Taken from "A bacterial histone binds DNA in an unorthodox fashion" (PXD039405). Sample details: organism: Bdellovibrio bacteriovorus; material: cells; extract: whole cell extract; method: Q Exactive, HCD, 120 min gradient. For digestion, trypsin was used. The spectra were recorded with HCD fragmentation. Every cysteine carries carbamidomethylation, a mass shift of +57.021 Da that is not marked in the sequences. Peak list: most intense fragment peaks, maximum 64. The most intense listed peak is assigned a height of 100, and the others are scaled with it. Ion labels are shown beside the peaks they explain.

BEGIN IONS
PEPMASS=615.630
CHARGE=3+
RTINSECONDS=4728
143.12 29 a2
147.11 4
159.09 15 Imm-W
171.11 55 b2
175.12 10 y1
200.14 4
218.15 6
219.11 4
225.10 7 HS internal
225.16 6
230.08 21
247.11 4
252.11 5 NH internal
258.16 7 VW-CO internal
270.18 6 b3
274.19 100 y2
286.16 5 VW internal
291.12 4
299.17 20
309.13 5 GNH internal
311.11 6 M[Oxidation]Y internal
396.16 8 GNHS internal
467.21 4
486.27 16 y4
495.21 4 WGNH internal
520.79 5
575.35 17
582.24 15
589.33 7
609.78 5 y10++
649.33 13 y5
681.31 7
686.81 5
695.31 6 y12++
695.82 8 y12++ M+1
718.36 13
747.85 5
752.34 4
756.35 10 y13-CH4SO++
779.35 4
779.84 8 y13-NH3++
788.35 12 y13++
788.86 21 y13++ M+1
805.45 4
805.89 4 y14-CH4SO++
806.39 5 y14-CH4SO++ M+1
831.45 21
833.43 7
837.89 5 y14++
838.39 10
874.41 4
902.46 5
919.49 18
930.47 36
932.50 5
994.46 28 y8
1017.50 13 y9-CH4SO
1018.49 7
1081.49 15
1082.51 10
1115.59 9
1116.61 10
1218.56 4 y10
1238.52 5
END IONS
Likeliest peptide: VAVWGNHSPTM[Oxidation]YPDVR
Confidence: secure
Lower-ranked matches: n/a
Explained intensity: 56% | Bond coverage: 9 of 15 | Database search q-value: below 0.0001 | Source protein: Malate dehydrogenase (mdh, P61973) | Residues: 186-201 | Taxon: Bdellovibrio bacteriovorus | Order not fixed by the main ion series: V1-A2, G5-N6, H7-S8, P9-M11, P13-D14
Probable co-eluting peptide: IGQVIEAEEIK (2+, m/z 614.84): 147.11 [y1], 299.17 [b3], 718.36 [y6], 831.45 [y7], 1115.59 [y10]